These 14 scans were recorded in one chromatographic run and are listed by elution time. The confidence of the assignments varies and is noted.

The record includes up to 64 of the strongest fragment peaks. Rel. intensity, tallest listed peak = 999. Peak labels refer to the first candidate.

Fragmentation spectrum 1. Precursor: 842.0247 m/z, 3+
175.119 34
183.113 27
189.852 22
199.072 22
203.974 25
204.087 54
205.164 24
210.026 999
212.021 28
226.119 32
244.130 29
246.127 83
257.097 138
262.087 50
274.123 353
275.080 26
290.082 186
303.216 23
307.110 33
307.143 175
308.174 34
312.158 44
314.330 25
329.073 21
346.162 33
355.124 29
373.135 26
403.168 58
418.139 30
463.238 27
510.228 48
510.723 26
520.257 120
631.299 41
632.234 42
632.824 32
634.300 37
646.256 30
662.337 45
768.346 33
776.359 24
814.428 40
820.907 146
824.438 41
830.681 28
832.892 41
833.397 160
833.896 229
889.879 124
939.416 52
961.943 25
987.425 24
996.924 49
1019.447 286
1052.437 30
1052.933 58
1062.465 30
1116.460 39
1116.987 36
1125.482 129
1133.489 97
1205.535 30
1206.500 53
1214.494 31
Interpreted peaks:
307.143  y2
463.238  y4
520.257  y5
634.300  y6
1019.447  y9
510.228  y9++
1133.489  y10
631.299  y11++
768.346  y13++
889.879  y15++
939.416  y16++
996.924  y17++
1125.482  y19++
274.123  b2
403.168  b3
646.256  b5
1116.460  y10-NH3
1052.437  y18-NH3++
246.127  a2
373.135  int(EQD)
418.139  int(C(cam)EQ)
1052.933  y18-NH3++ isotope
Best candidate: IC(cam)EQDVNEC(cam)NKNPC(cam)QNGGVC(cam)K with an M+1 precursor (almost certain)
Explained intensity: 39% | Order not fixed by the main ion series: I1-C2, N7-E8, C9-N10, P13-Q15, G18-V19, C20-K21

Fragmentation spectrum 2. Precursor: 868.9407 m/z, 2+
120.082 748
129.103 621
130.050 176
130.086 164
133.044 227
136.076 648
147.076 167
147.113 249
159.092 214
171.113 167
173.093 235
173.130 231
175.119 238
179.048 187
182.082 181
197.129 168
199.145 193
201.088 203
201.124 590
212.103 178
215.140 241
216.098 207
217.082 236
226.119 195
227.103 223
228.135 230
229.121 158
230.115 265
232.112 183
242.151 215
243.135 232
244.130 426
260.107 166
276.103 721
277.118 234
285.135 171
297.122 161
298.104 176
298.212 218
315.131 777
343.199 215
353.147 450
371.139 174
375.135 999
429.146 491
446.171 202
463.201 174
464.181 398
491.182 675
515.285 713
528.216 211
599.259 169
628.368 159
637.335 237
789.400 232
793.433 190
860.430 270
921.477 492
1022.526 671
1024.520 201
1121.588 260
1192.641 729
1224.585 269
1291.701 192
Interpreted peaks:
637.335  y6
793.433  y8
921.477  y10
1022.526  y11
1121.588  y12
1192.641  y13
1291.701  y14
315.131  b3
446.171  b4
297.122  b3-H2O
298.104  b3-NH3
429.146  b4-NH3
528.216  b5-NH3
599.259  b6-NH3
860.430  precursor-NH3++
212.103  int(TGA-H2O)
228.135  int(AGV)
230.115  int(TGA)
Best candidate: QGEMVAVTGAGVHDGPVL (highly likely)
Explained intensity: 30% | Taxon: Nematostella vectensis | Order not fixed by the main ion series: Q1-E3, G9-A10, G11-V12, H13-L18

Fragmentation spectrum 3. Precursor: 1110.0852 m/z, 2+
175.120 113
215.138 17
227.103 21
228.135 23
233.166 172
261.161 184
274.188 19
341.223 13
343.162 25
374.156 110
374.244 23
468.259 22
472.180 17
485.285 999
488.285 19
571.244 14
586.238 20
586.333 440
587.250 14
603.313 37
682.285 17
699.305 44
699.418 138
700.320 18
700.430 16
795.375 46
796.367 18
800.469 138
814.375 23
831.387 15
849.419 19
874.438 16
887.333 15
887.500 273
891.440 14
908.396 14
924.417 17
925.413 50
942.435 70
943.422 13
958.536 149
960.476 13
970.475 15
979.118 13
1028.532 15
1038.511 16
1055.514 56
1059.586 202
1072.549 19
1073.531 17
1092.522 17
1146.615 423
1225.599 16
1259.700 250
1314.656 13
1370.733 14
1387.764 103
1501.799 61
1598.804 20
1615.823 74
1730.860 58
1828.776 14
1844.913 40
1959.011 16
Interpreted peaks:
175.120  y1
274.188  y2
485.285  y4
586.333  y5
699.418  y6
800.469  y7
887.500  y8
958.536  y9
1059.586  y10
1146.615  y11
1259.700  y12
1387.764  y13
1501.799  y14
1615.823  y15
1730.860  y16
1844.913  y17
261.161  b2
374.244  b3
488.285  b4
603.313  b5
1072.549  b9
468.259  y4-NH3
1370.733  y13-NH3
1598.804  y15-NH3
814.375  b7-NH3
942.435  b8-NH3
1055.514  b9-NH3
1314.656  b12-NH3
233.166  a2
215.138  int(TL)
228.135  int(LN)
341.223  int(ILN)
343.162  int(LND)
472.180  int(DNNQ)
Best candidate: FILNDNNQLSTASTLTPNVR with an M+1 precursor (almost certain)
Explained intensity: 87% | Order not fixed by the main ion series: F1-I2, P17-N18

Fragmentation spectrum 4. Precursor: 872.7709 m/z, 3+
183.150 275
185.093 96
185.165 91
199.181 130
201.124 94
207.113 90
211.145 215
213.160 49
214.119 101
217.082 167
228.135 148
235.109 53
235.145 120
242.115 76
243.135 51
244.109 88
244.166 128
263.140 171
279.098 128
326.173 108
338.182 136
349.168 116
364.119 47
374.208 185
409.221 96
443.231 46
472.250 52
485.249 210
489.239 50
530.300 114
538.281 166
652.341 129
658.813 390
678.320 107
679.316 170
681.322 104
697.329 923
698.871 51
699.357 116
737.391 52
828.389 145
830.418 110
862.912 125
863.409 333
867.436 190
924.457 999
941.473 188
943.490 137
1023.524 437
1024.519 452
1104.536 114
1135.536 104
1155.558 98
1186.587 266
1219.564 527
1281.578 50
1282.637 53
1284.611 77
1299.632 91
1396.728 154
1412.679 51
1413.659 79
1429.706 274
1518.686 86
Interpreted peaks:
485.249  y5
697.329  y7
349.168  y7++
867.436  y9
924.457  y10
1023.524  y11
1186.587  y12
1396.728  y14
698.871  y14++
185.093  b2
242.115  b3
828.389  b9
941.473  b10
1104.536  b11
1219.564  b12
1429.706  b14
679.316  y7-H2O
1282.637  y13-NH3
1412.679  b14-NH3
214.119  a3
183.150  int(PL-CO)
201.124  int(SL)
211.145  int(PL)
228.135  int(NL)
235.145  int(YV-CO)
263.140  int(YV)
279.098  int(YD)
326.173  int(DPL)
374.208  int(PLY)
489.239  int(LYDP)
530.300  int(PLYVG)
1024.519  y11 isotope
Best candidate: SPGSLGNTNLYDPLYVGGIPDGGSHK with an M+1 precursor (highly likely)
Explained intensity: 67% | Taxon: Nematostella vectensis | Order not fixed by the main ion series: S1-P2, S4-N9, P13-L14, G18-I19, P20-D21, G22-K26

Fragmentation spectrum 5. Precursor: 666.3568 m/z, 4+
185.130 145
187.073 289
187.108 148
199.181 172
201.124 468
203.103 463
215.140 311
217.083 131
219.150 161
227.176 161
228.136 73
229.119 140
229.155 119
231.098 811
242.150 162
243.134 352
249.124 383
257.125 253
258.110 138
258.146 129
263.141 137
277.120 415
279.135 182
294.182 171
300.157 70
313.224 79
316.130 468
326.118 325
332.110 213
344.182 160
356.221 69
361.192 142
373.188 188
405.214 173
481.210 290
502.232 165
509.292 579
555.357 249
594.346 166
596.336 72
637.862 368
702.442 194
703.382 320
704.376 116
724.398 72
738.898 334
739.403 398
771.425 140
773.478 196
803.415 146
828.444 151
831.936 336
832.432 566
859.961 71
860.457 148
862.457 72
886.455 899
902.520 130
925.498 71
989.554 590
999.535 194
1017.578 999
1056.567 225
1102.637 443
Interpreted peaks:
294.182  y2
1017.578  y9
509.292  y9++
594.346  y11++
637.862  y12++
703.382  y13++
738.898  y14++
803.415  y15++
831.936  y16++
313.224  b3
555.357  b5
771.425  b7
886.455  b8
999.535  b9
1056.567  b10
405.214  y3-NH3
902.520  y8-H2O
258.110  int(GEA)
258.146  int(SGI)
300.157  int(LGE)
332.110  int(SED)
739.403  y14++ isotope
832.432  y16++ isotope
Best candidate: KLAELSEDLGEAMSGIPAKDAIQFK with an M+1 precursor (almost certain)
Explained intensity: 43% | Taxon: Nematostella vectensis | Order not fixed by the main ion series: K1-A3, E4-L5, S6-E7, G15-I16, P17-Q23, F24-K25

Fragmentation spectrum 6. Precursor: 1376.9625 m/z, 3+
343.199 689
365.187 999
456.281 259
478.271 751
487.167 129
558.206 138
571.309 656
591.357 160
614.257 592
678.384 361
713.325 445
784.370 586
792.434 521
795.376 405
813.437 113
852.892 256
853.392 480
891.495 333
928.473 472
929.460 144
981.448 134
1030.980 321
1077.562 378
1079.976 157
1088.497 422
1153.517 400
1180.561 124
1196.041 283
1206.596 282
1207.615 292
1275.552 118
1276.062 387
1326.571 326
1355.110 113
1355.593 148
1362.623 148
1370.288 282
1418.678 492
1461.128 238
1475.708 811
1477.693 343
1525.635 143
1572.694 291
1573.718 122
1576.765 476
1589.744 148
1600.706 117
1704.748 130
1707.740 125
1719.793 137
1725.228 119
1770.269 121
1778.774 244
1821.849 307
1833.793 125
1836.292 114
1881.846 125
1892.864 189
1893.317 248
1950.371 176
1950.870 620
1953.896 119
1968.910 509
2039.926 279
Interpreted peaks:
365.187  y3
478.271  y4
591.357  y5
678.384  y6
792.434  y7
891.495  y8
1077.562  y10
1206.596  y11
1418.678  y13
1475.708  y14
1576.765  y15
1821.849  y18
1950.870  y19
1326.571  y25++
343.199  b3
456.281  b4
571.309  b5
813.437  b7
928.473  b8
1589.744  b13
795.376  b13++
1704.748  b14
852.892  b14++
1833.793  b15
981.448  b16++
1030.980  b17++
1088.497  b18++
1275.552  b22++
1153.517  b10-H2O
1572.694  b13-NH3
1079.976  b18-NH3++
1370.288  precursor-NH3+++
853.392  b14++ isotope
1276.062  b22++ isotope
Best candidate: KVDIDELDENRFDDEQVDEGGMTGPDEGEVNSLLMSK with an M+3 precursor (more likely than not); else KVDIDELDENRFDDEQ(deam)VDEGGMTGPDEGEVNSLLMSK with an M+2 precursor (less likely)
A deamidated peptide is hard to tell from a heavier isotope of the unmodified one.
Taxon: Nematostella vectensis

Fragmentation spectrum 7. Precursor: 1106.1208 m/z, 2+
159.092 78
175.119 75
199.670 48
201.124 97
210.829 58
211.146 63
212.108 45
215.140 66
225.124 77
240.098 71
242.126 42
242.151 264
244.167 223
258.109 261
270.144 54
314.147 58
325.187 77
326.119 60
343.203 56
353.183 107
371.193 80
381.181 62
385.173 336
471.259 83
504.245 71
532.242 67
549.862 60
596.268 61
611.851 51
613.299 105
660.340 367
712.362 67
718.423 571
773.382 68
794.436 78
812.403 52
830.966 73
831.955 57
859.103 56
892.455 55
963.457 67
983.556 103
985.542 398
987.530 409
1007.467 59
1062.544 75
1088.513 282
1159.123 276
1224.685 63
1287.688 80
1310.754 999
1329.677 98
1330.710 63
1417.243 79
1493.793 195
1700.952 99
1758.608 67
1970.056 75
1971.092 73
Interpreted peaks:
718.423  y6
987.530  y9
1310.754  y12
1700.952  y15
1970.056  y18
985.542  y18++
242.151  b2
773.382  b7
1224.685  b11
1493.793  b14
225.124  b2-NH3
211.146  int(PL)
270.144  int(PTA)
385.173  int(PTAD)
532.242  int(PTADF)
660.340  int(PTADFK)
Best candidate: IQPTADFKPLLPGDSRPVLF (highly likely)
Explained intensity: 52% | Taxon: Nematostella vectensis | Order not fixed by the main ion series: I1-Q2, P3-A5, D6-F7, P9-L11, P12-D14, S15-F20

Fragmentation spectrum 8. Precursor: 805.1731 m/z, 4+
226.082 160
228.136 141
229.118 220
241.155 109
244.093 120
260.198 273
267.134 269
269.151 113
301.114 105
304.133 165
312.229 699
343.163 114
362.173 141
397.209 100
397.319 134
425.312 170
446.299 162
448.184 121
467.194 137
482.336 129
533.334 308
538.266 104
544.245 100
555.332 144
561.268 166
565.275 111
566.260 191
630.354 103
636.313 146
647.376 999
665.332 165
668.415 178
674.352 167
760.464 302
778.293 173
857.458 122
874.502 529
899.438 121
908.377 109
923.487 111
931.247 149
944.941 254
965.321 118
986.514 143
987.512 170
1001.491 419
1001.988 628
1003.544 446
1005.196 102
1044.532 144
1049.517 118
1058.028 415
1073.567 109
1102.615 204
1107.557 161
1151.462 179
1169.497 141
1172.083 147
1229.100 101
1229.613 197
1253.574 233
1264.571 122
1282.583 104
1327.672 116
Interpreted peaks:
260.198  y2
446.299  y4
533.334  y5
647.376  y6
760.464  y7
874.502  y8
1003.544  y9
1102.615  y10
467.194  b4
566.260  b5
665.332  b6
1253.574  b11
944.941  b17++
1001.491  b18++
1058.028  b19++
1107.557  b20++
1172.083  b21++
1229.100  b22++
630.354  y6-NH3
986.514  y9-NH3
561.268  b10-NH3++
1049.517  b19-NH3++
538.266  a5
226.082  int(EN-H2O)
228.136  int(NL)
229.118  int(DI)
244.093  int(EN)
343.163  int(VEN)
362.173  int(FDV)
987.512  y9-NH3 isotope
1001.988  b18++ isotope
Best candidate: GFFDVVKETDDIAGQHELIVENLNSSVLK with an M+1 precursor (almost certain)
Explained intensity: 60% | Taxon: Nematostella vectensis | Order not fixed by the main ion series: G1-D4, K7-D11, I12-E17, S26-V27, L28-K29

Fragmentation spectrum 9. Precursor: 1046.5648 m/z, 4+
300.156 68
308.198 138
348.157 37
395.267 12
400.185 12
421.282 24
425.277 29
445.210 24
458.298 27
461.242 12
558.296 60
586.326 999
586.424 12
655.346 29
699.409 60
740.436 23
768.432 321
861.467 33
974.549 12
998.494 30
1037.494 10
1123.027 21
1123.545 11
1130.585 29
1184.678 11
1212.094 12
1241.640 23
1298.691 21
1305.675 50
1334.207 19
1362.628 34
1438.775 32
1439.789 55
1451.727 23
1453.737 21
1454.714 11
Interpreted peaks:
458.298  y4
1241.640  y22++
1438.775  y26++
400.185  b4
998.494  b9
1305.675  b12
Best candidate: AAQELQKNDPPIPLAIVDATIESELAQKYEVQGYPTLK with an M+2 precursor (about even)

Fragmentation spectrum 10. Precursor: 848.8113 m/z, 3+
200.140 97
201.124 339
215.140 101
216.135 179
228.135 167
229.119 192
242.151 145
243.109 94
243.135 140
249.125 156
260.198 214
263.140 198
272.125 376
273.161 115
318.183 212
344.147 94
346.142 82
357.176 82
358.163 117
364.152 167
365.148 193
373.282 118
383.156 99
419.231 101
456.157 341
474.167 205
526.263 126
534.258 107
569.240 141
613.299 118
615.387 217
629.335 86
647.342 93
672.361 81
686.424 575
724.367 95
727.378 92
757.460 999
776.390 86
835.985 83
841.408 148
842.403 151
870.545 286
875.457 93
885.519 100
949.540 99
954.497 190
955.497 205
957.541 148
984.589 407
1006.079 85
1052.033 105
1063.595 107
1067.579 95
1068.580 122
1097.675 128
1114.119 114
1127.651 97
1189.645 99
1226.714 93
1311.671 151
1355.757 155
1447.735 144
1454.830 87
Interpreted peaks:
260.198  y2
373.282  y3
615.387  y5
686.424  y6
757.460  y7
870.545  y8
984.589  y9
1097.675  y10
1226.714  y11
1355.757  y12
1454.830  y13
949.540  y17++
1006.079  y18++
1063.595  y19++
1114.119  y20++
318.183  b3
419.231  b4
534.258  b5
647.342  b6
776.390  b7
875.457  b8
1189.645  b11
1447.735  b13
724.367  b13++
629.335  b6-H2O
200.140  int(LN-CO)
201.124  int(DL-CO)
215.140  int(LE-CO)
216.135  int(SK)
228.135  int(LN)
229.119  int(DL)
242.151  int(QL)
243.109  int(NQ)
243.135  int(LE)
249.125  int(FT)
346.142  int(FTD-H2O)
357.176  int(ELN)
358.163  int(DLE)
364.152  int(FTD)
Best candidate: GLFTDLEVSKVEELNLAANQLLK (almost certain)
Explained intensity: 65% | Taxon: Nematostella vectensis | Order not fixed by the main ion series: G1-F3, S9-K10, N19-Q20, L22-K23

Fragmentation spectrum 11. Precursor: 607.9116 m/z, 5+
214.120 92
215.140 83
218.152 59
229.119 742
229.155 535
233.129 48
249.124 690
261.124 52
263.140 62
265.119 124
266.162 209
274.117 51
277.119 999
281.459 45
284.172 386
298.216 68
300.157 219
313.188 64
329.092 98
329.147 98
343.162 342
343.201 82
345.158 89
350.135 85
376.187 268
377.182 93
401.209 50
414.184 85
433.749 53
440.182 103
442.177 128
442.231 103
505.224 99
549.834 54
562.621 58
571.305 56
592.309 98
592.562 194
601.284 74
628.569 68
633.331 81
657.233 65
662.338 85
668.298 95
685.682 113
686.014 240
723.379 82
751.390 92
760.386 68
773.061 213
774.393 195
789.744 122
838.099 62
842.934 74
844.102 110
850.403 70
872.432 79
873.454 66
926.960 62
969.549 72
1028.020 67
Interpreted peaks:
284.172  y2
774.393  y13++
842.934  y14++
1028.020  y18++
685.682  y18+++
723.379  y19+++
229.119  b2
376.187  b3
505.224  b4
668.298  b5
266.162  y2-H2O
300.157  int(IAD)
440.182  int(FEY)
686.014  y18+++ isotope
Best candidate: DLFEYPTIADIAHLIDDKLEQHGDHK with an M+2 precursor (highly likely)
Explained intensity: 32% | Taxon: Nematostella vectensis | Order not fixed by the main ion series: D1-L2, P6-T7, A9-A12, L14-D24, H25-K26

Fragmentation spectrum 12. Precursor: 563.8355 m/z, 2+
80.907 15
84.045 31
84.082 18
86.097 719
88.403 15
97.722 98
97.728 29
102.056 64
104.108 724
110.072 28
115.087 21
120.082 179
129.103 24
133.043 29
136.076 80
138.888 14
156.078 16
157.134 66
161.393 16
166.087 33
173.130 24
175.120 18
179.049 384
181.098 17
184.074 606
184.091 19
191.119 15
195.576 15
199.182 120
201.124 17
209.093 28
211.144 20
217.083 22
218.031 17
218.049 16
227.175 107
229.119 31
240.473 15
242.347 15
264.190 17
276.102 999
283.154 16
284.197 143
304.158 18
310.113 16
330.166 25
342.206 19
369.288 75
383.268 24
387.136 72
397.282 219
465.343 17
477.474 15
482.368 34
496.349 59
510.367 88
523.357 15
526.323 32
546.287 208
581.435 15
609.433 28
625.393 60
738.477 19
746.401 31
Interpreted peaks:
179.049  y1
276.102  y2
227.175  b2
284.197  b3
397.282  b4
510.367  b5
387.136  y3-H2O
199.182  a2
369.288  a4
201.124  int(VE-CO)
229.119  int(VE)
342.206  int(LVE)
84.045  Imm-E-H2O
86.097  Imm-L/I
102.056  Imm-E
133.043  Imm-C(cam)
Best candidate: ILGLILVEPC(cam) (almost certain)
Explained intensity: 52% | Taxon: Nematostella vectensis | Order not fixed by the main ion series: L6-E8

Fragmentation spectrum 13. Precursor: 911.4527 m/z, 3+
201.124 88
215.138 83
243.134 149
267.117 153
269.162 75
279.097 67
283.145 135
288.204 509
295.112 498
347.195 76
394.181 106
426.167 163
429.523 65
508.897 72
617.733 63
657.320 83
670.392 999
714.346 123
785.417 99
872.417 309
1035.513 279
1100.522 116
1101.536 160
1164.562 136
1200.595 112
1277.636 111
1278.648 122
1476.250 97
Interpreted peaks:
288.204  y2
670.392  y6
785.417  y7
1035.513  y9
1164.562  y10
1277.636  y11
426.167  b3
283.145  a2
215.138  int(LE-CO)
243.134  int(LE)
279.097  int(YD)
1278.648  y11 isotope
Best candidate: FYDMSAPLVC(cam)LGVLESYDPGLDLR with an M+2 precursor (highly likely)
Explained intensity: 57% | Taxon: Nematostella vectensis | Order not fixed by the main ion series: F1-D3, M4-V13, S16-Y17, P19-D22, L23-R24

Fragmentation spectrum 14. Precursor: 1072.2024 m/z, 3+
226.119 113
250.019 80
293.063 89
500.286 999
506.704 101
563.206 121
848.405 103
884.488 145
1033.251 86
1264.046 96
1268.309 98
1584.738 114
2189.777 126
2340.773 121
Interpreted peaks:
500.286  y4
884.488  y8
226.119  int(PQ)
Best candidate: TLGC(cam)TSLDAPDDAEALWVESVVGDVLPQQK with an M+1 precursor (about even)

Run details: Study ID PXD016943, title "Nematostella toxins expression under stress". Sample source (organism): Nematostella vectensis. Sample details: material: whole polyps (3 females pooled); strain: North Carolina population; treatment: control (20 °C, normal conditions). The enzyme used for digestion was trypsin. Measured on Q Exactive (HCD).